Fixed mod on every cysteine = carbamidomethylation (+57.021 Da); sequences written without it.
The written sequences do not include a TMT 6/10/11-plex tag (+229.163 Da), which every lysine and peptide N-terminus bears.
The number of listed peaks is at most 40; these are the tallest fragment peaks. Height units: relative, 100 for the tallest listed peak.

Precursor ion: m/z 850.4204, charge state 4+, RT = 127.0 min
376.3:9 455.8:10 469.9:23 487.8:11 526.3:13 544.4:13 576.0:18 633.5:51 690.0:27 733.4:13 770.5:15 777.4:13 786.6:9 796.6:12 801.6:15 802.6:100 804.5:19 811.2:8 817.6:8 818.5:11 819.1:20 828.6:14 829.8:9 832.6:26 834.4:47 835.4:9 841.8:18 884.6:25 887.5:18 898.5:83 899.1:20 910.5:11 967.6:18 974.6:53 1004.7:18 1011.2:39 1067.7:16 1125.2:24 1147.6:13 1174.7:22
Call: SNIPCHLVDISCGLPCSATLPCGM[Oxidation]HK
How sure: near certain
PTMs: oxidation on M24; Molecular formula: C137[13C]8H238N38[15N]2O43S5; Theoretical neutral mass: 3397.6479 Da; Matched intensity: 67%; Bonds covered: 12 of 25; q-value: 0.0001; Species: Homo sapiens; Stretches of unproven order: S1-C5, P15-L20, P21-H25
Peaks accounted for: 376.3 = y_1, 974.6 = y_6, 487.8 = y_6^2, 802.6 = y_12^2, 887.5 = y_14^2, 967.6 = y_15^2, 1011.2 = y_16^2, 1067.7 = y_17^2, 1125.2 = y_18^2, 1174.7 = y_19^2, 801.6 = b_5, 469.9 = b_6^2, 576.0 = b_8^2, 633.5 = b_9^2, 690.0 = b_10^2, 733.4 = b_11^2, 841.8 = b_13^2, 898.5 = b_14^2, 1147.6 = b_19-H2O^2, 910.5 = a_6, 526.3 = b_3-H2O or b_7^2, 544.4 = b_3 or y_7^2

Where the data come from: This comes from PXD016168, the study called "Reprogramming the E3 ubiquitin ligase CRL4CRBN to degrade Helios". Organism: Homo sapiens. Proteins were cut into peptides with trypsin. Instrument and fragmentation method: Orbitrap Fusion Lumos, CID. Fragment tolerance: 0.5 m/z.